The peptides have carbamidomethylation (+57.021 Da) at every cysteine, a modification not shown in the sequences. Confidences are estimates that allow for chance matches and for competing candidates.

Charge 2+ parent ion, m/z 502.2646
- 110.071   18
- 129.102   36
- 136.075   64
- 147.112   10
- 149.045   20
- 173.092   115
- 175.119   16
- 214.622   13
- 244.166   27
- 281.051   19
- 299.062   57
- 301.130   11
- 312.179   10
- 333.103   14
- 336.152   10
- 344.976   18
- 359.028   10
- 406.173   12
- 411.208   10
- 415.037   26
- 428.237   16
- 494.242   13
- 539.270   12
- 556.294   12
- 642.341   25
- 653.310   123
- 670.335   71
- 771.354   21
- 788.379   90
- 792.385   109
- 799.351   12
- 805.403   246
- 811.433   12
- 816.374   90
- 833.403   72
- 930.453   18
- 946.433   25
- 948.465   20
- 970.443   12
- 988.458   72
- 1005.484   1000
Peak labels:
129.102  y1-H2O
147.112  y1
244.166  y2
811.433  y7-CH4SO
Likeliest peptide: KM[Oxidation]NEIQPK
ID confidence: 0.90
Runners-up: -
Molecular formula: C42H74N12O14S
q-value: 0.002
Precursor neutral mass: 1002.515 Da
Residues the ladder does not order: K1-Q6

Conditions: The proteins underwent trypsin digestion. Instrument for these spectra: Orbitrap Exploris 480.